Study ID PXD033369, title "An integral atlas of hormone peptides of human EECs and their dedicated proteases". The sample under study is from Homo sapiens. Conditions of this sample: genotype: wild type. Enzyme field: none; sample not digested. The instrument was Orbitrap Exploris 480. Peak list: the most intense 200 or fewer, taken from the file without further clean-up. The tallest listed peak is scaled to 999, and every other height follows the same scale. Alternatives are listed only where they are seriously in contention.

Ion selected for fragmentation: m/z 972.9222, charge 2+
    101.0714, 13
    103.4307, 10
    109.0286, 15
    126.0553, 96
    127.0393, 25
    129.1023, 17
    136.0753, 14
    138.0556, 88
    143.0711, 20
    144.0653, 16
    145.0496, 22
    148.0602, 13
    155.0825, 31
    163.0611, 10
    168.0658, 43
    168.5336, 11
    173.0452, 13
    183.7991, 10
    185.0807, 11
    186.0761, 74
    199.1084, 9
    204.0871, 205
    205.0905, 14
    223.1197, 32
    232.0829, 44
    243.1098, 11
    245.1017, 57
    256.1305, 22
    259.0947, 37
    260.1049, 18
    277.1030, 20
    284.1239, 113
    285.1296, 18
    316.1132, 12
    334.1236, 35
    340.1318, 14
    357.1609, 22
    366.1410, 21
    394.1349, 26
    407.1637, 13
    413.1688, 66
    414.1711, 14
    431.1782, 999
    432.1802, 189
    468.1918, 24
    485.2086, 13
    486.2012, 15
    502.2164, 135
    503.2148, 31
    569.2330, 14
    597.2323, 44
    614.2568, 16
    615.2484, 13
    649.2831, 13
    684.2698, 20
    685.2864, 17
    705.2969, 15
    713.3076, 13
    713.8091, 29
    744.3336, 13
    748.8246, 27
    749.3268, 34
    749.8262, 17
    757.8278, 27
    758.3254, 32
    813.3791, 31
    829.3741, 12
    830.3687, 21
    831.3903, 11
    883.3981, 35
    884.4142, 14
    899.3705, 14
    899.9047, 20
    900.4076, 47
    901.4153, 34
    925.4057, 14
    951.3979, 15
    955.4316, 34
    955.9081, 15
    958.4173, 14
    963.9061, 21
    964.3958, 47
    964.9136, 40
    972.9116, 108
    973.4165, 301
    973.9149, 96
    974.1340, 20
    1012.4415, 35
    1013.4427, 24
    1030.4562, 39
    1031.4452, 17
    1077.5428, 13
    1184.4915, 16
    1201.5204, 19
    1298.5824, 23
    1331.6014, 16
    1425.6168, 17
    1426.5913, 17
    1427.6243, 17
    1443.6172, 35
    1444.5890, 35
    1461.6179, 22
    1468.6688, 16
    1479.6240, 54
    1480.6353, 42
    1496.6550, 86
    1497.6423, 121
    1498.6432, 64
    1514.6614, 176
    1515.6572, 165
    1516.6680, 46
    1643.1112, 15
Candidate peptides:
1. EPMQESKAEGNNQAPGEE - 99%
Mods: none; Error: +6.8 ppm; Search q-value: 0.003; Taxon: Homo sapiens; Measured neutral mass: 1943.830 Da
Fragment ions:
431.1782: y4
432.1802: y4 isotope
1514.6614: b14
1515.6572: b14 isotope
502.2164: y5
1497.6423: b14-NH3
284.1239: internal-PGE
972.9116: p++
1496.6550: b14-H2O
413.1688: y4-H2O
1498.6432: b14-NH3 isotope
964.3958: p-NH3++
1516.6680: b14 2nd isotope
597.2323: b5-H2O
1030.4562: b9
259.0947: y2-H2O
1012.4415: b9-H2O
883.3981: b8-H2O
1443.6172: b13
334.1236: y3
749.3268: b14-NH3++
758.3254: b14++ isotope
155.0825: internal-PG
503.2148: y5 isotope
713.8091: b13-NH3++
748.8246: b14-H2O++
757.8278: b14++
1013.4427: b9-H2O isotope
468.1918: b4-H2O
357.1609: internal-PMQ
830.3687: b7
963.9061: p-H2O++
684.2698: b6-H2O
277.1030: y2
1201.5204: b11
285.1296: internal-PGE isotope
260.1049: internal-MQ
1425.6168: b13-H2O
749.8262: b14-NH3++ isotope
1426.5913: b13-NH3
1184.4915: b11-NH3
486.2012: b4
340.1318: b3-H2O
414.1711: internal-GNNQ
615.2484: b5
101.0714: imm(Q)
148.0602: y1
713.3076: b13-H2O++
649.2831: b12-H2O++
316.1132: y3-H2O
243.1098: internal-NQ
199.1084: a2